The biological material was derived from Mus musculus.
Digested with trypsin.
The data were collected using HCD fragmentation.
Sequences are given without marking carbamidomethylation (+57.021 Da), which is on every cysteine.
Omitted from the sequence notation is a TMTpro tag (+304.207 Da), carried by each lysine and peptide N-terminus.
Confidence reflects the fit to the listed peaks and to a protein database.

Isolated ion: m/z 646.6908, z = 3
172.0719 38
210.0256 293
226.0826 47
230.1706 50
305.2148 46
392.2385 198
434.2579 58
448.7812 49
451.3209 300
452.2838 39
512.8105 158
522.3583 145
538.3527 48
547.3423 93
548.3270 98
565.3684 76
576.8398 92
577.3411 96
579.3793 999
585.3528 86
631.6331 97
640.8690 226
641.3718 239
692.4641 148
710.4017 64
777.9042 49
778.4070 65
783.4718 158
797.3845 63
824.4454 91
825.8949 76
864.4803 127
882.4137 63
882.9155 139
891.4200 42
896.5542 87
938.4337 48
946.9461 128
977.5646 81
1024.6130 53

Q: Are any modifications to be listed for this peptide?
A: None to report.

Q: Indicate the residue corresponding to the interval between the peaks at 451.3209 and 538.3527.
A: The spacing of 87.0318 matches serine (S), whose residue mass is 87.0320.

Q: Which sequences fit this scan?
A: FLPSDLHNGDSK
Est. probability: 0.99

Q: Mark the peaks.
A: 451.3209 [y1+], 864.4803 [b5+], 824.4454 [y5+], 977.5646 [b6+], 565.3684 [b2+], 710.4017 [y4+], 538.3527 [y2+], 305.2148 [tag ion], 452.2838 [b1+]

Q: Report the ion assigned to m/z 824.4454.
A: Identity of m/z 824.4454: y5+ - the last 5 residues (NGDSK), charge 1+.

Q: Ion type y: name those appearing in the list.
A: y1, y2, y4 and y5.